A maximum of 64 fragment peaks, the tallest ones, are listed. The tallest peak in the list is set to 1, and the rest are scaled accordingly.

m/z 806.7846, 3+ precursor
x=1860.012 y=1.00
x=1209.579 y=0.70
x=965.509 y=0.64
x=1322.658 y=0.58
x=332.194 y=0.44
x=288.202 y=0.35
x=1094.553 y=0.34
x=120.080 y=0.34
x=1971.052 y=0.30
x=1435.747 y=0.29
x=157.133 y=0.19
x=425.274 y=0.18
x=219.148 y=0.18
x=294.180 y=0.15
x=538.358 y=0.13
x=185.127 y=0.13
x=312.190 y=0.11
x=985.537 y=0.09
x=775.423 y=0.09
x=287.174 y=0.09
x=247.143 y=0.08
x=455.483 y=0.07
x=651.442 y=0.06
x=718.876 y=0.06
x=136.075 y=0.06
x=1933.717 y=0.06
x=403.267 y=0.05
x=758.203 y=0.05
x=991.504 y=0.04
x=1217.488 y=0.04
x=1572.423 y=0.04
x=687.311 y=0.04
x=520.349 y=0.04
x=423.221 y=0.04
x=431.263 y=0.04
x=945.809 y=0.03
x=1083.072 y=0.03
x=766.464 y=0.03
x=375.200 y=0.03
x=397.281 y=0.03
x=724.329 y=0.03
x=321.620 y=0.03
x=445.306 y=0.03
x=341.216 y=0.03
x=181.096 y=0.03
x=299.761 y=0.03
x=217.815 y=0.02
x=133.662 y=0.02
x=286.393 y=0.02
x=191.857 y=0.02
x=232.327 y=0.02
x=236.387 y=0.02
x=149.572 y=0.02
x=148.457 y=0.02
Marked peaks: [(288.202, "y2 +LR"), (965.509, "y8"), (1094.553, "y9 +E"), (1209.579, "y10 +D"), (1322.658, "y11 +L"), (1435.747, "y12 +L"), (1860.012, "y16"), (185.127, "b2 +AL"), (332.194, "b3 +F"), (431.263, "b4 +V"), (375.200, "y6-H2O^2+"), (1971.052, "y17-NH3"), (985.537, "y17-H2O^2+"), (157.133, "a2"), (403.267, "a4"), (219.148, "internal-FV-CO"), (247.143, "internal-FV"), (294.180, "internal-PTL-H2O"), (312.190, "internal-PTL"), (425.274, "internal-PTLL"), (538.358, "internal-PTLLL"), (651.442, "internal-PTLLLL"), (120.080, "imm(F)")]
Top hit: ALFVQPTLLLLDEPTNHLDLR (99%)
Modifications: none
Chemical formula: C111H180N28O32
Theoretical neutral mass: 2417.3318 Da
Precursor mass error: +0.1 ppm
Intensity explained: 84%
Neutral mass: 2417.332 Da
Stretches of unproven order: A1-L2, P6-L9, P14-D19, L20-R21

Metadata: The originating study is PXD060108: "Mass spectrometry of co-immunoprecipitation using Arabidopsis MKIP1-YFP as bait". Species sampled: Arabidopsis thaliana. Protease for the digest: trypsin. Recorded on Q Exactive. Fragments with a clear isotope pattern were recalculated as singly charged ions.